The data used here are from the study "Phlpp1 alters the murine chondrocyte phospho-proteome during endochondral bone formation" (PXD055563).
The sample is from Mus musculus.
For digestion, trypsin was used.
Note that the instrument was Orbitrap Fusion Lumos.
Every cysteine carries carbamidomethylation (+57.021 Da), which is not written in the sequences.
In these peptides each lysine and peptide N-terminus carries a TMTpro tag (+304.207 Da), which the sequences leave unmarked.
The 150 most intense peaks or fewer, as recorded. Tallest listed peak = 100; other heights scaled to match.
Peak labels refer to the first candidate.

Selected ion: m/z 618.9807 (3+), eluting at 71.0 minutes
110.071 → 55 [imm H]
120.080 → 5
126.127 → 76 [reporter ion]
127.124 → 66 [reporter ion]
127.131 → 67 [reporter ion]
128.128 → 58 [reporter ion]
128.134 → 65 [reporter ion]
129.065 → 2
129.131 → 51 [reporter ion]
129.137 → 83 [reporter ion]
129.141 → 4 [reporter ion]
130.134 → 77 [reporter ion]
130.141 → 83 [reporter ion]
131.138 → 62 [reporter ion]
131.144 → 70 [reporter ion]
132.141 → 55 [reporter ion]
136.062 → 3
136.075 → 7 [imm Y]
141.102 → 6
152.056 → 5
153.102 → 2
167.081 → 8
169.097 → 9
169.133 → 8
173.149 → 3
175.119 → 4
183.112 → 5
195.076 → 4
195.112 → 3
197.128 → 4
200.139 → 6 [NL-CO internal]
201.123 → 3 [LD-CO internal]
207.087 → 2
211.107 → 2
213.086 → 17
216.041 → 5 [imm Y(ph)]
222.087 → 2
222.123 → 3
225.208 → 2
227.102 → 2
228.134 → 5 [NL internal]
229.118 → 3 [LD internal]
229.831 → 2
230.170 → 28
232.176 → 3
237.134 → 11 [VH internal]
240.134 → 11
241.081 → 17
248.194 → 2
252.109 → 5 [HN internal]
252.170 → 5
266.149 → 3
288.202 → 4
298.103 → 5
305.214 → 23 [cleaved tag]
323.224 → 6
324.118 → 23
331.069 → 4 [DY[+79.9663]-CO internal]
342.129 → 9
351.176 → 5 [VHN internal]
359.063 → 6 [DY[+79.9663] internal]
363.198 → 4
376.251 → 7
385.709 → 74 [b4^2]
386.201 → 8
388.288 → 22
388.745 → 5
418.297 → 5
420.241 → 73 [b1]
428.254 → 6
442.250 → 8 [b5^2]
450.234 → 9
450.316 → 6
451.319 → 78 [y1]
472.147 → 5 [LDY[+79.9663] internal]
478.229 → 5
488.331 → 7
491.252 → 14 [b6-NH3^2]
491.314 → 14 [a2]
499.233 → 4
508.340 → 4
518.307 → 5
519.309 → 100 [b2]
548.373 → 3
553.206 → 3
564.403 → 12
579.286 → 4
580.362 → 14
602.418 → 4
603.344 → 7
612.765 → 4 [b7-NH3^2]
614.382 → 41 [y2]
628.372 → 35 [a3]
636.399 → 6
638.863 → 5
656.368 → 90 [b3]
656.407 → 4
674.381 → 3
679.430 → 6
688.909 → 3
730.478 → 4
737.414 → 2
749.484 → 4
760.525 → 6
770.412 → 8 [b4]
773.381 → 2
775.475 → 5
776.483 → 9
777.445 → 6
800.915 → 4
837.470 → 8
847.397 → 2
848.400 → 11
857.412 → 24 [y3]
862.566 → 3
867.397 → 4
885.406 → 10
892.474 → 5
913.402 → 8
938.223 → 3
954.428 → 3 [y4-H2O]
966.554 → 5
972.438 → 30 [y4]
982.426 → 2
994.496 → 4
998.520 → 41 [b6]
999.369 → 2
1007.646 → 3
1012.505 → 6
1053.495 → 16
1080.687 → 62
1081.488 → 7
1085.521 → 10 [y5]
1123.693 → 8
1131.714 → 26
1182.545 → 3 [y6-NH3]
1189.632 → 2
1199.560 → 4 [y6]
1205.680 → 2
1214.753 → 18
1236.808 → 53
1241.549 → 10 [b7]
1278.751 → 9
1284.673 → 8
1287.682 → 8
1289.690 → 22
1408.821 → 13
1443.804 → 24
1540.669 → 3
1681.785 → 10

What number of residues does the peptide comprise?
Peptide length = 9 residues.

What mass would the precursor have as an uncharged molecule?
It is 1853.920 Da, since (m/z − 1.00728) × 3 gives that value.

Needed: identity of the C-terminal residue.
K, that is, lysine.

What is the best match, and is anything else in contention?
DVHNLDY[+79.9663]YK [secure, 99%]

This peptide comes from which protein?
Fibroblast growth factor receptor 3 (Fgfr3, Q61851), residues 635 to 643.

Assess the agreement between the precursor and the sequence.
Error in ppm: -0.4 (calculated m/z 618.9809).

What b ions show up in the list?
b1, b2, b3, b4, b5, b6 and b7.